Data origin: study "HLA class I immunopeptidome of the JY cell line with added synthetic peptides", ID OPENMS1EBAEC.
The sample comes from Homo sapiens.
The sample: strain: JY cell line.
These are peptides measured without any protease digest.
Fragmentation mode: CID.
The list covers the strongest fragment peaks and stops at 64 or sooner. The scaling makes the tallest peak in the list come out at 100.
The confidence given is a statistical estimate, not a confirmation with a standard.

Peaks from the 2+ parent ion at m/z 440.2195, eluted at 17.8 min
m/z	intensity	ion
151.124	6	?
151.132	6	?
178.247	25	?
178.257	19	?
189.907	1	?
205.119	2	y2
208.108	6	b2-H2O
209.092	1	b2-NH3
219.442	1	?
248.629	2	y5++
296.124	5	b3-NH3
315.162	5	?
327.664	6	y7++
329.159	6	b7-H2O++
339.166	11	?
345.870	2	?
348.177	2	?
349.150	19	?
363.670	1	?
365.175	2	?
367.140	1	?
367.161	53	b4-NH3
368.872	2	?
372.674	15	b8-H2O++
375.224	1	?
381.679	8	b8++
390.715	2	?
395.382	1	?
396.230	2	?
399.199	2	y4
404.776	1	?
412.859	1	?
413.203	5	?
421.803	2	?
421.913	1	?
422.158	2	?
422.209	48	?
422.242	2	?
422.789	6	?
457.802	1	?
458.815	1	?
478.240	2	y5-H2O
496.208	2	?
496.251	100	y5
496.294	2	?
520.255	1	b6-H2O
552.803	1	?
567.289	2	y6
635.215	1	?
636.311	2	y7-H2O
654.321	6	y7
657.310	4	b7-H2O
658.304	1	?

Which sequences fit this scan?
QPSAPGHSV
P(correct): 0.99
Also possible: -

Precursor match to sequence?
The m/z should be 440.2196 in theory, so the error is -0.2 ppm.

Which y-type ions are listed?
y2, y4, y5, y6 and y7.

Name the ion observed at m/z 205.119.
m/z 205.119, ion y2, the last 2 residues (SV), charge 1+.